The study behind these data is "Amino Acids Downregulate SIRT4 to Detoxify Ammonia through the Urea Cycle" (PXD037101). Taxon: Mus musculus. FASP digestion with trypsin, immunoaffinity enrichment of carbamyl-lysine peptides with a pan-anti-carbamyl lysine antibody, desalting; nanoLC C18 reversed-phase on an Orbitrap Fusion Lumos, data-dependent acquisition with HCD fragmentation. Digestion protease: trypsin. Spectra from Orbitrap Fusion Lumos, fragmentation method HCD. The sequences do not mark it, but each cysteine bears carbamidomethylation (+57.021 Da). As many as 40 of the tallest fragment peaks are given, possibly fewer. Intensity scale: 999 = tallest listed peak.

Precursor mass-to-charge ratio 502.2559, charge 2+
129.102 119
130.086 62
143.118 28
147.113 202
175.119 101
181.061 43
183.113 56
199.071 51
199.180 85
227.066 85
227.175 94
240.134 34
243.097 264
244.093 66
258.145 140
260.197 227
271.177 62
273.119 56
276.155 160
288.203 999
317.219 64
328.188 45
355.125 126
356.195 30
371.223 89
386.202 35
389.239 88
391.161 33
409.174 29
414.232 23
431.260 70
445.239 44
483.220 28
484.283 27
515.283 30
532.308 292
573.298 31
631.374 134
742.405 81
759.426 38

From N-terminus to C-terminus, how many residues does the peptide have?
The peptide has 9 residues.

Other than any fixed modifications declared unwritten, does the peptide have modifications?
No, nothing to report.

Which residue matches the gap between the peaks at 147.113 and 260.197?
Here the gap is 113.084, a match for leucine or isoleucine (L/I) with its residue mass of 113.084.

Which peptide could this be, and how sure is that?
- EDQVTNGLK [firm]

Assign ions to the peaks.
532.308 is y5, 260.197 is y2, 147.113 is y1, 258.145 is y5-NH3(2+), 631.374 is y6, 355.125 is b3-H2O, 129.102 is y1-H2O, 227.066 is b2-H2O, 742.405 is y7-NH3, 431.260 is y4, 317.219 is y3, 130.086 is y1-NH3, 273.119 is int. TNG, 759.426 is y7, 386.202 is int. TNGL, 515.283 is y5-NH3, 414.232 is y4-NH3